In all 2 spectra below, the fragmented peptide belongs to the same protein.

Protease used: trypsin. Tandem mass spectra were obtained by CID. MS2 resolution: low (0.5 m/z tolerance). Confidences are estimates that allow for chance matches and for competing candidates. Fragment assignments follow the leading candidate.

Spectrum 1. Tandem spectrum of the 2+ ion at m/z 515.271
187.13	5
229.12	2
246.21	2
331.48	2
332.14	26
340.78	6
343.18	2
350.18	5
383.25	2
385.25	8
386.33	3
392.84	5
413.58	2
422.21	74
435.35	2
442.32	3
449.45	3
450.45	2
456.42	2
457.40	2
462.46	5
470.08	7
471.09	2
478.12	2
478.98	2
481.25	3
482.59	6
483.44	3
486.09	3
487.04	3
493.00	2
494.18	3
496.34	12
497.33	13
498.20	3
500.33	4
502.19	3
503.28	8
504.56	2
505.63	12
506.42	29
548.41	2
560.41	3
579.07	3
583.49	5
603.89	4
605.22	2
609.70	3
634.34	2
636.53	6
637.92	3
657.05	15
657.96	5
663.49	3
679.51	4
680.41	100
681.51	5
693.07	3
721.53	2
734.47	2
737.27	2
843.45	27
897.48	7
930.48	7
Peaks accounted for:
b2: 187.13
y2-NH3: 229.12
y2: 246.21
b3-H2O: 332.14
b3: 350.18
y3: 383.25
y7²⁺: 422.21
p-H2O²⁺: 506.42
b5: 560.41
y6: 680.41
y6 13C: 681.51
y7: 843.45
b8: 897.48
y8: 930.48
Sequence: VSYPISHIN [firm]

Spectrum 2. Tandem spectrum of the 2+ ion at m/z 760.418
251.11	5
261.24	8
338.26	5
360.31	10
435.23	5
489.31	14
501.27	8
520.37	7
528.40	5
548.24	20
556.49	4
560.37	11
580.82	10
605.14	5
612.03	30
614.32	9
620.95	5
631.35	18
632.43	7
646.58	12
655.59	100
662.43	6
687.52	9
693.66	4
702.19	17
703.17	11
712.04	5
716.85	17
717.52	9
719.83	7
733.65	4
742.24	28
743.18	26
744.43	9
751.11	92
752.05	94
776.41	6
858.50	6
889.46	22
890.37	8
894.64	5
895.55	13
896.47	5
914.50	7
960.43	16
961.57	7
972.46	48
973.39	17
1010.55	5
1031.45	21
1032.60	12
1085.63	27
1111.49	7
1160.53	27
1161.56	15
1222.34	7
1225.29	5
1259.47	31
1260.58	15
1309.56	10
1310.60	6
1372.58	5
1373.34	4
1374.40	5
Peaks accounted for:
y2: 261.24
y3: 360.31
b4: 435.23
y4: 489.31
a5: 520.37
b5: 548.24
y5: 560.37
b11²⁺: 580.82
y11²⁺: 612.03
y6-NH3: 614.32
y6: 631.35
y6 13C: 632.43
y12²⁺: 655.59
b6: 662.43
b13²⁺: 687.52
y13²⁺: 712.04
y7: 744.43
p-H2O²⁺: 751.11
b7: 776.41
y8: 858.50
b8: 889.46
b8 13C: 890.37
b9: 960.43
b9 13C: 961.57
y9: 972.46
y9 13C: 973.39
b10: 1031.45
b10 13C: 1032.60
y10: 1085.63
b11: 1160.53
b11 13C: 1161.56
b12: 1259.47
b12 13C: 1260.58
y12: 1309.56
y12 13C: 1310.60
Sequence: PISHINNIAAEVNK [firm]

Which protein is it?
Phosphoenolpyruvate carboxykinase (ATP) (pckA, A0A1M6AEM9, Butyrivibrio fibrisolvens).

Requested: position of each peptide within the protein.
VSYPISHIN (328-336), PISHINNIAAEVNK (331-344).

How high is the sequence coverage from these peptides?
17 of 537 amino acid residues (3%).